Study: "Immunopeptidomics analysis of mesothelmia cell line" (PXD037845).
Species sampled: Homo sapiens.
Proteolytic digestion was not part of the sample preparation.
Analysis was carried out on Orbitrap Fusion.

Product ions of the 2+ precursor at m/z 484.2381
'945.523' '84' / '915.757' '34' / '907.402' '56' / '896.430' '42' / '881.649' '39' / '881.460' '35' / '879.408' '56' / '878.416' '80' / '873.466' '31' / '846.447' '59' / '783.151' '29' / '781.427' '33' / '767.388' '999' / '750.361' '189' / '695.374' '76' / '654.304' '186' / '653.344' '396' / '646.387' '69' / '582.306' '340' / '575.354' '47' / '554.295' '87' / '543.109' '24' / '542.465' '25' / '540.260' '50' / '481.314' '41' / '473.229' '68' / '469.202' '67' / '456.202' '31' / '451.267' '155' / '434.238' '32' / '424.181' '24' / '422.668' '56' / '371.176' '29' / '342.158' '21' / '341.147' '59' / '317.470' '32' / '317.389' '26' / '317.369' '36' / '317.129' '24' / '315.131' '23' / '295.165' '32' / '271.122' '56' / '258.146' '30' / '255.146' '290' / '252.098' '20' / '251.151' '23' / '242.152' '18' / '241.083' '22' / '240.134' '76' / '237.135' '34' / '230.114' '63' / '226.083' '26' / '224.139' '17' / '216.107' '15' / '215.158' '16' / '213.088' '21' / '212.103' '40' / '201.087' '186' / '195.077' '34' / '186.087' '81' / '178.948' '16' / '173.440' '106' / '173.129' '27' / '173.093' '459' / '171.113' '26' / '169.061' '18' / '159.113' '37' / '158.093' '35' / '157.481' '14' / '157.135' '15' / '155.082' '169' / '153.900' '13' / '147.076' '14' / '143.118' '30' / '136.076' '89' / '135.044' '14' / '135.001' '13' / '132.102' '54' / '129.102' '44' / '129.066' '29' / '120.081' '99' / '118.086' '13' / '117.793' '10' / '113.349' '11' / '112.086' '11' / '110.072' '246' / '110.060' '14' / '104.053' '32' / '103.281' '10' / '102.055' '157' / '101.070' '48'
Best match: AENAMRYI
Probability correct: 0.99
PTMs: none
Calculated monoisotopic mass: 966.4593 Da
Mass error: +2.4 ppm
Matched intensity: 52%
Cleavages seen: 7 of 7
Source protein: Nuclear cap-binding protein subunit 2 (NCBP2, P52298)
Assignments:
132.102	y1+ +I
295.165	y2+ +Y
451.267	y3+ +R
582.306	y4+ +M
653.344	y5+ +A
767.388	y6+ +N
896.430	y7+ +E
201.087	b2+ +AE
315.131	b3+ +N
434.238	y3-NH3+
750.361	y6-NH3+
878.416	y7-H2O+
879.408	y7-NH3+
173.093	a2+
158.093	int NA-CO
186.087	int NA
317.129	int NAM
473.229	int NAMR
102.055	Imm-E
104.053	Imm-M
112.086	Imm-R-NH3
136.076	Imm-Y